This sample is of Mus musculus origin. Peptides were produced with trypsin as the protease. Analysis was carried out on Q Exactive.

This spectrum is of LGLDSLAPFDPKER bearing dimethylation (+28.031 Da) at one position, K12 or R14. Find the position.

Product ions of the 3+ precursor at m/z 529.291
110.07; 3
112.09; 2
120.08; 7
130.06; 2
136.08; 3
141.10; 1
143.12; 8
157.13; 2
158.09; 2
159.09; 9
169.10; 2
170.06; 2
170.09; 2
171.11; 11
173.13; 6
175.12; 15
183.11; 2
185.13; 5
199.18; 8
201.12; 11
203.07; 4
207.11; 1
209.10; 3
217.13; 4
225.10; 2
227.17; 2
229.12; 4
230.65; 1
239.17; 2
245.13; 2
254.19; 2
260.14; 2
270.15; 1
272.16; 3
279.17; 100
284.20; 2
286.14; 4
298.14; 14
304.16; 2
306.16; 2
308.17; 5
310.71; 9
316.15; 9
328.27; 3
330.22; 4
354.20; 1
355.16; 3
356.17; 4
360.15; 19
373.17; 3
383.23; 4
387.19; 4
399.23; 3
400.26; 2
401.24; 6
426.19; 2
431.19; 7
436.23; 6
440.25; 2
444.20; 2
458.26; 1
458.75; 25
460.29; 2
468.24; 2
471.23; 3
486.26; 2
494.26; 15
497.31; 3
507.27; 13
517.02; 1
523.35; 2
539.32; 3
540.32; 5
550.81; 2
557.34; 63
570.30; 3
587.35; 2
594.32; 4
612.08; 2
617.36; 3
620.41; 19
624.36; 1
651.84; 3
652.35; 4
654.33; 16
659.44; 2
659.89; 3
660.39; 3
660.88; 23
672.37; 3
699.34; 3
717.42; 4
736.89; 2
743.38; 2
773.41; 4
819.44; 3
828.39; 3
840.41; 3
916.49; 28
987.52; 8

Checked against y1 at 175.12 and y2 at 304.16: K12 fits, no fit for R14. K12 is the modified position, so the peptide reads LGLDSLAPFDPK[Dimethyl]ER.

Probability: 90%
Interpreted peaks: R-NH3 immonium at 112.09, F immonium at 120.08, AP-CO internal at 141.10, a2 at 143.12, LA-CO internal at 157.13, y1-NH3 at 158.09, AP internal at 169.10, b2 at 171.11, SL-CO internal at 173.13, y1 at 175.12, SL-H2O internal at 183.11, LA internal at 185.13, SL internal at 201.12, DS internal at 203.07, PF-CO internal at 217.13, LD internal at 229.12, y3^2 at 230.65, PF internal at 245.13, PK[Dimethyl] internal at 254.19, SLA internal at 272.16, y4^2 at 279.17, b3 at 284.20, GLD internal at 286.14, LDS-H2O internal at 298.14, y2 at 304.16, LDS internal at 316.15, PFD internal at 360.15, GLDS internal at 373.17, PK[Dimethyl]E internal at 383.23, DSLA internal at 387.19, b4 at 399.23, APFD internal at 431.19, a5 at 458.26, y7^2 at 458.75, b5-H2O at 468.24, b5 at 486.26, y8^2 at 494.26, y4-NH3 at 540.32, y9^2 at 550.81, y4 at 557.34, y10^2 at 594.32, y11^2 at 651.84, y5 at 672.37, y13^2 at 736.89, y6 at 819.44, y7 at 916.49, y8 at 987.52